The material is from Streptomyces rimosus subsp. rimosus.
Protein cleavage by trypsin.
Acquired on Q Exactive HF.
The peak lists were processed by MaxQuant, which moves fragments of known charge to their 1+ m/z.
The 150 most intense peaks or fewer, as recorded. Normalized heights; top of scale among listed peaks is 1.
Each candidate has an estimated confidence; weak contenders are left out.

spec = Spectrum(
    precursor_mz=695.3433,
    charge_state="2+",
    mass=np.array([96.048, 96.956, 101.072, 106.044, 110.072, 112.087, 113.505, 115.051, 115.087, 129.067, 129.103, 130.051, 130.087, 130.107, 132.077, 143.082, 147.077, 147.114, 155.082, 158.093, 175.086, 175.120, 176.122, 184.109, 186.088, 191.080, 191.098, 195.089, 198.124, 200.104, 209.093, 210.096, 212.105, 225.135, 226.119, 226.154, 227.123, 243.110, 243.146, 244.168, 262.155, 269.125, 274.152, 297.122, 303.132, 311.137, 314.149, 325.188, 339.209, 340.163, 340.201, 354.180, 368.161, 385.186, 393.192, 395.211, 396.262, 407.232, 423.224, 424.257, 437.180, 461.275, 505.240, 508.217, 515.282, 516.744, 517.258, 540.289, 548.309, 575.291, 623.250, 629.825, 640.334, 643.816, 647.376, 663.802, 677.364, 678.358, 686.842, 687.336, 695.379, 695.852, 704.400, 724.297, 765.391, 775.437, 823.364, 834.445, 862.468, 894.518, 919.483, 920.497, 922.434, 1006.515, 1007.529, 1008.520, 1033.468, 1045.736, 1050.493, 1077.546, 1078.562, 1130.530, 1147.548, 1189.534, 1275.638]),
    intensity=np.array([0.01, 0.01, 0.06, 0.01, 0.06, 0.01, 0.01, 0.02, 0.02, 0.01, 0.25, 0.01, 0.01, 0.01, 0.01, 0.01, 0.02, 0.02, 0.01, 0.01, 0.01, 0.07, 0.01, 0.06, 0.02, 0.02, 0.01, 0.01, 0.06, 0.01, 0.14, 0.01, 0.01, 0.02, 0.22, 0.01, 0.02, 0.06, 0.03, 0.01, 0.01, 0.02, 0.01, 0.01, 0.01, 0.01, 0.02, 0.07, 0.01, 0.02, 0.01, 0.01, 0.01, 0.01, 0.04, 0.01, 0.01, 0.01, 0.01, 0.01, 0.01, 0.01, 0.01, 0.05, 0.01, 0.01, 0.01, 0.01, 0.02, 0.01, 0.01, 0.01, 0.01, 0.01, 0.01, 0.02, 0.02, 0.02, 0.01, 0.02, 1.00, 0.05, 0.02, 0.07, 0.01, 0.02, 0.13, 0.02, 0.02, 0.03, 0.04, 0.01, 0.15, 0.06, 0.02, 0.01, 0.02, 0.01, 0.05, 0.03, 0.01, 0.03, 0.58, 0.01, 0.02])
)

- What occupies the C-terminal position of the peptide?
  Arginine (R).

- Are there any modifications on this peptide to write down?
  No.

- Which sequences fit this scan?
  NKPQVVTDDMSR (99%)

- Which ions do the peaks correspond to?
  Imm-Q: 101.072
Imm-R-NH3: 112.087
y1-NH3: 158.093
y1: 175.120
y1 M+1: 176.122
b2-H2O: 225.135
b2-NH3: 226.119
KP internal: 226.154
b2-NH3 M+1: 227.123
b2: 243.146
y2: 262.155
b6-NH3^2: 325.188
b3: 340.201
y3: 393.192
PQVV internal: 424.257
y4: 508.217
y9-H2O^2: 516.744
y5: 623.250
PQVVTD internal: 640.334
y6: 724.297
y7: 823.364
y8: 922.434
y9-NH3: 1033.468
y9: 1050.493
y10-NH3: 1130.530
y10: 1147.548
y11: 1275.638

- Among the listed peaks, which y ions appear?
  y1, y2, y3, y4, y5, y6, y7, y8, y9, y10 and y11.

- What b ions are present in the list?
  b2 and b3.

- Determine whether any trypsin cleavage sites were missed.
  None were missed.